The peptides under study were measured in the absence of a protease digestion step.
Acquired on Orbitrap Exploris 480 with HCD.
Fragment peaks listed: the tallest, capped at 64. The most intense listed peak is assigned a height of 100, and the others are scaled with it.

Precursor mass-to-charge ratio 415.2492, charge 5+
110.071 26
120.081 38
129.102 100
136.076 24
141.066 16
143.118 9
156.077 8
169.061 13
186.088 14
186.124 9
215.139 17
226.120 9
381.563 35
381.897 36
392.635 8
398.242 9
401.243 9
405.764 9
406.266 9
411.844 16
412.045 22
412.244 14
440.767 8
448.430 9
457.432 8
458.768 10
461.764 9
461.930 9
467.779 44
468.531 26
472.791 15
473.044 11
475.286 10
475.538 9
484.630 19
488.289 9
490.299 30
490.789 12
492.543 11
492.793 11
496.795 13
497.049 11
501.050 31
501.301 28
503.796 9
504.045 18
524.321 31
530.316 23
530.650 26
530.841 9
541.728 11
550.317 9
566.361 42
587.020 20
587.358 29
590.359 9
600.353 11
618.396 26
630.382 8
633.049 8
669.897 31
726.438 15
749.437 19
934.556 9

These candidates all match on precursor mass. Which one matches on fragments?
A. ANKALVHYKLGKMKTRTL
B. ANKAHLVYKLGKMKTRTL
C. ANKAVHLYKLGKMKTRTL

Which one? C, ANKAVHLYKLGKMKTRTL.

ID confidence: 0.99
Annotated peaks:
490.30 y4
618.40 y5
749.44 y6
934.56 y8
467.78 y8(2+)
524.32 y9(2+)
669.90 y11(2+)
726.44 y12(2+)
484.63 y12(3+)
530.32 y13(3+)
587.02 y15(3+)
186.09 b2
215.14 y2-18
186.12 y3-18(2+)
458.77 y8-18(2+)
169.06 b2-17
411.84 parent-17(5+)
110.07 imm H
136.08 imm Y
412.05 parent-17(5+) iso1
412.24 parent-17(5+) iso2
530.65 y13(3+) iso1
587.36 y15(3+) iso1